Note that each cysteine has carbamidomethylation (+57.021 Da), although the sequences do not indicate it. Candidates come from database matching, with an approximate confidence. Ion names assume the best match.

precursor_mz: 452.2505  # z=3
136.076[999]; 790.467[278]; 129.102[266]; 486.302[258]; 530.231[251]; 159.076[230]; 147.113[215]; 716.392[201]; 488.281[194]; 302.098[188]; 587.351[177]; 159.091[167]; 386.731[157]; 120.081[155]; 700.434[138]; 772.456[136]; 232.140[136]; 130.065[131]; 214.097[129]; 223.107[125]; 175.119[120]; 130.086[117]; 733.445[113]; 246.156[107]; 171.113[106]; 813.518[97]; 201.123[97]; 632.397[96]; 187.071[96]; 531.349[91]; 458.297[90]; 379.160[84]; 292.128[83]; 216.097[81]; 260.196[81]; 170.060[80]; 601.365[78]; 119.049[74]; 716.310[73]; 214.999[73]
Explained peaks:
Y immonium: 136.076
y1-H2O: 129.102
y4: 486.302
y1: 147.113
y5: 587.351
y6: 700.434
a2: 223.107
y1-NH3: 130.086
y7: 813.518
b4: 379.160
internal-GAY: 292.128
internal-SGA: 216.097
Plausible peptides:
* YSGAYLLTPNKK, firm, 99%
Modifications: none
Precursor mass error: +0.3 ppm
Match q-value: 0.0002
Order not shown by the fragments: Y1-A4, P9-K11

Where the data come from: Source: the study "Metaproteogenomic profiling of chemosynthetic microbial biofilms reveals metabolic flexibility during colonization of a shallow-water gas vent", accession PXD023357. Experimental condition: organism: microbial mat metagenome (Epsilon- and Gammaproteobacteria); material: filamentous microbial biofilm; setting: shallow-water marine gas vent, about 3 m depth; extract: total protein, Laemmli buffer and urea, in-gel trypsin digest; method: label-free nanoLC-MS/MS, C18, Q Exactive HF, data-dependent acquisition. Proteins were proteolysed with trypsin.